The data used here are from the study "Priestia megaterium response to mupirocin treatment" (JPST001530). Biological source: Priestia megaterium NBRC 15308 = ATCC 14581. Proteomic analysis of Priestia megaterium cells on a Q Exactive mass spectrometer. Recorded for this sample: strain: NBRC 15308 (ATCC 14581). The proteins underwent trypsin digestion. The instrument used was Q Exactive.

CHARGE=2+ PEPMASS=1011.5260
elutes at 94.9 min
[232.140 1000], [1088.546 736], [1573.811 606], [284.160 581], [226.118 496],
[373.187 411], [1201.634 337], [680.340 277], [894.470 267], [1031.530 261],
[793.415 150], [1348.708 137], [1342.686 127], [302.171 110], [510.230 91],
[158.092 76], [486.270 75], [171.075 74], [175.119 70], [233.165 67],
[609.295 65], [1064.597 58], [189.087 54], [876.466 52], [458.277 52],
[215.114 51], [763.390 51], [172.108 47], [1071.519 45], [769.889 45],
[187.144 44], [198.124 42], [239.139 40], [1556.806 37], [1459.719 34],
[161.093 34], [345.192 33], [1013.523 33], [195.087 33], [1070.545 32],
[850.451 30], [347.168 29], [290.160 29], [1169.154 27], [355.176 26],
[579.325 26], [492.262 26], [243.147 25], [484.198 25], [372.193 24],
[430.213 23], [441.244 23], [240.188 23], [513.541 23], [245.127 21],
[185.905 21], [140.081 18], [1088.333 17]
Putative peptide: STIFPQFIGHTIAVYDGR, probability 0.99
Modifications: none
Molecular formula: C94H140N24O26
Theoretical neutral mass: 2021.0371 Da
Precursor mass error: +0.2 ppm
Share of listed intensity explained: 86%
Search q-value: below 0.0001
From protein: Small ribosomal subunit protein uS19 (rpsS, A0A0B6AYV7)
Protein positions: 38-55
Observed mass: 2021.037 Da
Peak identities: 158.092 = y1-NH3 | 161.093 = a2 | 171.075 = b2-H2O | 175.119 = y1 | 189.087 = b2 | 195.087 = int GH | 198.124 = int PQ-CO | 215.114 = y2-NH3 | 226.118 = int PQ | 232.140 = y2 | 245.127 = int FP | 284.160 = b3-H2O | 302.171 = b3 | 347.168 = y3 | 373.187 = int FPQ | 486.270 = int IFPQ | 510.230 = y4 | 609.295 = y5 | 680.340 = y6 | 793.415 = y7 | 876.466 = y8-H2O | 894.470 = y8 | 1013.523 = y9-H2O | 1031.530 = y9 | 1070.545 = y10-H2O | 1071.519 = y10-NH3 | 1088.546 = y10 | 1201.634 = y11 | 1348.708 = y12 | 1459.719 = y13-NH3 | 1573.811 = y14